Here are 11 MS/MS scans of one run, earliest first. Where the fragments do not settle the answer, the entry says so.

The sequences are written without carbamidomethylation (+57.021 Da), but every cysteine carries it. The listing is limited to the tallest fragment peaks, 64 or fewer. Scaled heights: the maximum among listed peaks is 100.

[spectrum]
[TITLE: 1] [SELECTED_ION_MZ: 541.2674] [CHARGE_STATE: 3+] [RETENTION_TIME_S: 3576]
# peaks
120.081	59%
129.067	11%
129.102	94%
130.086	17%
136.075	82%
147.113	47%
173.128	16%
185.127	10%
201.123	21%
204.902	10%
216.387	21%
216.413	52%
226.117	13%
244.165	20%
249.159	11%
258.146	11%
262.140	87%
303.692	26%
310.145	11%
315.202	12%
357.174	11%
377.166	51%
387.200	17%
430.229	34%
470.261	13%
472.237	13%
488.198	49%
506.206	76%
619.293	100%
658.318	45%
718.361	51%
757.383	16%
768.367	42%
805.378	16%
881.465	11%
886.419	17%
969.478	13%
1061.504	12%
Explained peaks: no assignments
Candidates, best first: no confident match

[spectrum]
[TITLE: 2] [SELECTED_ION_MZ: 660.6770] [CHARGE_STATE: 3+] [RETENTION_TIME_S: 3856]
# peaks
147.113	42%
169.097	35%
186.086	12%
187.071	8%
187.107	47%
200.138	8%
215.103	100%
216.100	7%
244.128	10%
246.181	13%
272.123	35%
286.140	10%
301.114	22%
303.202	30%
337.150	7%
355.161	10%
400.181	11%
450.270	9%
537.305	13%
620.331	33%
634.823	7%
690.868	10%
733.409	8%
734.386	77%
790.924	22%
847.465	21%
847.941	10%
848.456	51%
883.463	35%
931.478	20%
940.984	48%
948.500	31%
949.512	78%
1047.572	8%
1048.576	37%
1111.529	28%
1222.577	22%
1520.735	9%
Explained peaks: no assignments
Candidates, best first: unidentified

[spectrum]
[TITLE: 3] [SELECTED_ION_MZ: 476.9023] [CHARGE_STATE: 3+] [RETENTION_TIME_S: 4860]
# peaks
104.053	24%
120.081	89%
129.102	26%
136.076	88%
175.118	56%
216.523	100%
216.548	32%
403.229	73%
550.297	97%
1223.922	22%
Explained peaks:
104.053: immonium M
175.118: y1
403.229: y3
Candidates, best first:
1. KNHEEEMKDLR (confidence 0.60)
2. none of these (confidence 0.40)

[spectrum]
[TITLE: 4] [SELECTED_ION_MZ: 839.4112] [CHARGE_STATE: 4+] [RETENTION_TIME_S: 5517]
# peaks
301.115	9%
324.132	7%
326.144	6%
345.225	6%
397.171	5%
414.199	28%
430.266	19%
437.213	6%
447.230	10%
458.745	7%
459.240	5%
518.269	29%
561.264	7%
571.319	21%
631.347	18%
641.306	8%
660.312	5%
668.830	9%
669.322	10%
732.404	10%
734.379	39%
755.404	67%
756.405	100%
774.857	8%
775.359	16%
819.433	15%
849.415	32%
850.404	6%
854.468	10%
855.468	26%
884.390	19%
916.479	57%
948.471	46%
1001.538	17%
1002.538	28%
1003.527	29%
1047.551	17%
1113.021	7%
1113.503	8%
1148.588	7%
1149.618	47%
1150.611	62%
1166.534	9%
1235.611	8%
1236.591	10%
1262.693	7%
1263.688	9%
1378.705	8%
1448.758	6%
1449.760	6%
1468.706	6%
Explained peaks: no assignments
Candidates, best first: not identified
Some peaks fit a peptide that may have been co-isolated: EDDLPRPSAQGLGMVVDYPEGLR [z=3] - y3 345.225, y5 571.319, y6 734.379, y7 849.415, y9 1047.551, y11 1235.611

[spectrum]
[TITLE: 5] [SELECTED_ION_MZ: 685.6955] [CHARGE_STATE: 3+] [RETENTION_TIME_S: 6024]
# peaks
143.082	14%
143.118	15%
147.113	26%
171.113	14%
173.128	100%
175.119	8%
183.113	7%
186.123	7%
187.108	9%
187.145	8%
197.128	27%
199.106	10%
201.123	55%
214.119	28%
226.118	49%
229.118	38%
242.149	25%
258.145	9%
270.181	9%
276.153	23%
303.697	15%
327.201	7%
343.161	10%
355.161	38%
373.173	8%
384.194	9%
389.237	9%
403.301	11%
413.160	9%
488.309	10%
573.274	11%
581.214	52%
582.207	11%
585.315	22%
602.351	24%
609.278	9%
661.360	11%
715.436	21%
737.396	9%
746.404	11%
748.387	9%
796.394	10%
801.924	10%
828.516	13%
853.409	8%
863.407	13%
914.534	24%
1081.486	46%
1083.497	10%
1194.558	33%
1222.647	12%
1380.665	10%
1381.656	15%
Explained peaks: no assignments
Candidates, best first: none found

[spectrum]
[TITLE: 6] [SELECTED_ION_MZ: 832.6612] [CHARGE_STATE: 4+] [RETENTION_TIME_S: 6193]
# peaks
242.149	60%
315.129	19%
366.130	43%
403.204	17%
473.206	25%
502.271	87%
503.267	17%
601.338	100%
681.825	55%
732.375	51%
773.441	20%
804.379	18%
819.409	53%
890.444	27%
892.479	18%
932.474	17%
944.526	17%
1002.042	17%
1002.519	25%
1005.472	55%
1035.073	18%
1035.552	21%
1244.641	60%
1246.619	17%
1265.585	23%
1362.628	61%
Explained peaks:
242.149: b2
366.130: int. SYD
403.204: y3
502.271: y4
601.338: y5
681.825: y12++
732.375: y6
804.379: b7-NH3
819.409: y7
890.444: y8
1005.472: y9
1265.585: y11
1362.628: y12
Candidates, best first:
1. IQSYDLTILEDNKHFFPPYDASMVVNNR as its M+1 isotope (confidence 0.90)

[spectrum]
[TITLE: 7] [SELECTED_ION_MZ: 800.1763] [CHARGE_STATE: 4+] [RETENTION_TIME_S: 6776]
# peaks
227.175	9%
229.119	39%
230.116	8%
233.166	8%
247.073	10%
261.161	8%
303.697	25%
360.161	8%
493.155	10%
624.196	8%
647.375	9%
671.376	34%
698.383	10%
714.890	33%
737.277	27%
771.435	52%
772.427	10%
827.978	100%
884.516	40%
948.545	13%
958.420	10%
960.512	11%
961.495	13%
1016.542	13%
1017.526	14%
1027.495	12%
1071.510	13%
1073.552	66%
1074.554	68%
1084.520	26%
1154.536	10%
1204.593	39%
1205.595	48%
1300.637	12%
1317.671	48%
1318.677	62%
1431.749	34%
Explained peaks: no assignments
Candidates, best first: unknown

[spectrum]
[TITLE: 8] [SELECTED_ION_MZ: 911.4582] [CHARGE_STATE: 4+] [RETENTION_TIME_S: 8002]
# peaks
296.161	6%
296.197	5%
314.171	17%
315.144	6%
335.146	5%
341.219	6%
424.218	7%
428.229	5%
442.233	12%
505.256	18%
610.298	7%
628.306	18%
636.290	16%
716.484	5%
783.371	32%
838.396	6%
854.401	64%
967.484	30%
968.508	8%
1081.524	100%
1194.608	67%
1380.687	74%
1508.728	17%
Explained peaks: no assignments
Candidates, best first: unknown
Some peaks fit a peptide that may have been co-isolated: EAIQWINIAFMAVCR [z=2] - b3 314.171, y4 505.256, b5 628.306, y7 854.401, y8 967.484, y9 1081.524, y10 1194.608, y11 1380.687

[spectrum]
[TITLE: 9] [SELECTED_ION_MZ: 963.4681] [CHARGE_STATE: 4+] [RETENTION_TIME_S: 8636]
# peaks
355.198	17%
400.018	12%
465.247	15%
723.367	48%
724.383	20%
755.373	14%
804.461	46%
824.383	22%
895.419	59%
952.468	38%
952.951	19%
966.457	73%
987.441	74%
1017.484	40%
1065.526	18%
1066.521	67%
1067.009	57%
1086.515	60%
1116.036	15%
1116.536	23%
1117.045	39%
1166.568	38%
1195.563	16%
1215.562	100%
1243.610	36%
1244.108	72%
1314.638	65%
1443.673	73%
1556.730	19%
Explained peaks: no assignments
Candidates, best first: no peptide assigned

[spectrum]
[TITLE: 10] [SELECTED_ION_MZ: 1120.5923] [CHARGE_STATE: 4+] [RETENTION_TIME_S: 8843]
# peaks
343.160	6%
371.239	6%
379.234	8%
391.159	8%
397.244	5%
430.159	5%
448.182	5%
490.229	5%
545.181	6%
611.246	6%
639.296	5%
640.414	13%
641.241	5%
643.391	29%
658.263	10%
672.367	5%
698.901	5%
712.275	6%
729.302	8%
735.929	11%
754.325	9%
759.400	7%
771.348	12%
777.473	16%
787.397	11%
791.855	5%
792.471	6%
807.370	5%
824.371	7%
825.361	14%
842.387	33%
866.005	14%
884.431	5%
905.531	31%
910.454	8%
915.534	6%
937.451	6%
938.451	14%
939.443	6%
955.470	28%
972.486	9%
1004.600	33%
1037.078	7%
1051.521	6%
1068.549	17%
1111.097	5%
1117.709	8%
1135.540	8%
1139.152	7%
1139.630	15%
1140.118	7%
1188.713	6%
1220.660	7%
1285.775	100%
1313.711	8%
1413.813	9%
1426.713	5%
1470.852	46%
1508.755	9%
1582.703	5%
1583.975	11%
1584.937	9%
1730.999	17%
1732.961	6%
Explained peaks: no assignments
Candidates, best first: no peptide assigned

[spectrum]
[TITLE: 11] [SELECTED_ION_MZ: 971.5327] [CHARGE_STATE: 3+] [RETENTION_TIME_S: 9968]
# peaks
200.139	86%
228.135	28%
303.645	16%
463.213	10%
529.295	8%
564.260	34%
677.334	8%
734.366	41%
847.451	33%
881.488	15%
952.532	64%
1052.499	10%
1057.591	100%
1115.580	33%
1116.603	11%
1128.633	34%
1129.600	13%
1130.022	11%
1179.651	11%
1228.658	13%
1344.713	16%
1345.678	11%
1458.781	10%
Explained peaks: no assignments
Candidates, best first: no confident match

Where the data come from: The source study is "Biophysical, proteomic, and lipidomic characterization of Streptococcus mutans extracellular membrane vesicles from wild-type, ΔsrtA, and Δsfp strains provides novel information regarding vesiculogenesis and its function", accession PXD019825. Species sampled: Streptococcus mutans serotype C. Conditions of this sample: material: cytoplasmic membrane; medium: Terleckyj defined medium; genotype: sfp deletion. Protease: trypsin. Note that the instrument was Q Exactive HF.